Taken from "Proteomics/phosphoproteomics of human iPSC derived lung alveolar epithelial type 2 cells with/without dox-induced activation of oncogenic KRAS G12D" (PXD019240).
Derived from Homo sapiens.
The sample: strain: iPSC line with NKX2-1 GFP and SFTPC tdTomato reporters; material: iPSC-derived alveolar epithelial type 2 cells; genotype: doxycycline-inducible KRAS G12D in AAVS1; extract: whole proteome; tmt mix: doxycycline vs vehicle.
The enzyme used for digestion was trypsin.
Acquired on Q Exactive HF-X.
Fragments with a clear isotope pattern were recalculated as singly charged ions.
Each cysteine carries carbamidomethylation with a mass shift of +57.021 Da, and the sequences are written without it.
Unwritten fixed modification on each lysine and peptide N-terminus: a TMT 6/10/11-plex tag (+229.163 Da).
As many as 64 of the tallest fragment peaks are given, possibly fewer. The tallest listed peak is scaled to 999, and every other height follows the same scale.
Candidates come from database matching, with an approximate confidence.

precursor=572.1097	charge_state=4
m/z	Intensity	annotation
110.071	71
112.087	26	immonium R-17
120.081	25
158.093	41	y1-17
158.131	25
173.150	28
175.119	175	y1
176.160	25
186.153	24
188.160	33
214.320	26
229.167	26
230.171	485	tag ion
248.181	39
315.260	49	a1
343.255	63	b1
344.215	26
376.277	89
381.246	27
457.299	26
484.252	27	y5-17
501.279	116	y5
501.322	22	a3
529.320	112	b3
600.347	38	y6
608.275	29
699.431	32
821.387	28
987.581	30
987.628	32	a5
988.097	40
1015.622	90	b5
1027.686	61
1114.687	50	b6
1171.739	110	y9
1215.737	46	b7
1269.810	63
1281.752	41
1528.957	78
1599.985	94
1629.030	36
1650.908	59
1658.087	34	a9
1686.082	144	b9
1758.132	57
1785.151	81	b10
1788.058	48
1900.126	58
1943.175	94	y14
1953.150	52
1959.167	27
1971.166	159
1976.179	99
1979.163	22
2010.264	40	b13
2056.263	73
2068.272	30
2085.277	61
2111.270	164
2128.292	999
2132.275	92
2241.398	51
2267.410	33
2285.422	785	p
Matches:
1) IADKEVTIKVPAGTR 99%
Mods: only the fixed ones; Molecular formula: C94[13C]12H184N23[15N]3O28; Monoisotopic mass: 2284.4087 Da; Intensity explained: 46%; Bond coverage: 9 of 14; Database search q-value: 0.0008; Protein match: von Willebrand factor A domain-containing protein 8 (VWA8, A3KMH1); Protein positions: 396-410; Protein's organism: Homo sapiens; Residues whose order the peaks leave open: A2-D3, K4-E5, I8-K9, P11-G13